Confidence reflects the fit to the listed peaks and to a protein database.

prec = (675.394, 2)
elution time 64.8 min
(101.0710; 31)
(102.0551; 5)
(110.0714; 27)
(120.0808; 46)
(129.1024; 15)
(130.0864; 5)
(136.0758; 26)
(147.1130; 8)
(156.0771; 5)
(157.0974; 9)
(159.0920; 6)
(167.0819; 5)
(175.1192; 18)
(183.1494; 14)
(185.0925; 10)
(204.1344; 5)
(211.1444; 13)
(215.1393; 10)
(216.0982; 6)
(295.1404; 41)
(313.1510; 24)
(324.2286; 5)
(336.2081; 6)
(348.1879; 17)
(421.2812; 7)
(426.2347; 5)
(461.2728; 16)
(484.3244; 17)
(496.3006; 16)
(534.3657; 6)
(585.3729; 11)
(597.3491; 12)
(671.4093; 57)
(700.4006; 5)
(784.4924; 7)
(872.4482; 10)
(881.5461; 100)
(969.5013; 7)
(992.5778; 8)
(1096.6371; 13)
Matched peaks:
147.1130 → y1 +K
204.1344 → y2 +G
348.1879 → y4 +GS
461.2728 → y5 +I
671.4093 → y7 +PI
336.2081 → y7 2+
784.4924 → y8 +L
881.5461 → y9 +P
1096.6371 → y11 +SQ
597.3491 → y12 2+ +P
157.0974 → b1 +(+43.01)-L
130.0864 → y1-NH3
992.5778 → y10-NH3
496.3006 → y10-H2O 2+
129.1024 → a1
167.0819 → internal-PS-H2O
183.1494 → internal-PL-CO
185.0925 → internal-PS
211.1444 → internal-PL
216.0982 → internal-SQ
295.1404 → internal-PSQ-H2O
313.1510 → internal-PSQ
324.2286 → internal-LPI
421.2812 → internal-PLPI
426.2347 → internal-SQPL
534.3657 → internal-PLPII
101.0710 → imm(Q)
Best hit: (+43.01)-LPSQPLPIIGSGK
Est. probability: 0.90
Elemental formula: C61H104N16O18
Calculated monoisotopic mass: 1348.7715 Da
Share of listed intensity explained: 71%
Bonds covered: 9 of 12
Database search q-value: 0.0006
Neutral mass: 1348.773 Da
Order taken from the database: S3-Q4, P7-I8, G10-S11

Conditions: Proteins were digested with trypsin. Fragmentation = HCD.